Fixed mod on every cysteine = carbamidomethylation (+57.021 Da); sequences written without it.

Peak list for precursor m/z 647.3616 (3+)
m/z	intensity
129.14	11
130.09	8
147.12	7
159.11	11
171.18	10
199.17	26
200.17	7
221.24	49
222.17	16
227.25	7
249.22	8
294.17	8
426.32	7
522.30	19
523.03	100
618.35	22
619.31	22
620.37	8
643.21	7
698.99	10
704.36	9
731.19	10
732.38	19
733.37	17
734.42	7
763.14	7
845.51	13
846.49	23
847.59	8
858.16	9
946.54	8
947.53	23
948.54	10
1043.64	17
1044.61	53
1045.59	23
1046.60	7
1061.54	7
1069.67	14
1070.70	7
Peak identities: 147.12 = y1, 1069.67 = y10, 227.25 = b2, 129.14 = y1-H2O, 199.17 = a2, 1070.70 = y10 M+1
Rank 1: LLTTEQGKPLVEAQGEVK
Confidence: 60%
Competing matches: other (prob. 40%)
Observed mass: 1939.063 Da

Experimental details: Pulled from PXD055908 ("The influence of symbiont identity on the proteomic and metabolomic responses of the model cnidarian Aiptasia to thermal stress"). Taxon: Exaiptasia diaphana. Conditions of this sample: material: host tissue fraction (symbionts removed). Digestion of the proteins employed trypsin. Note that the data were acquired on Orbitrap Fusion Lumos with HCD fragmentation. Fragment m/z values are accurate only to about 0.5.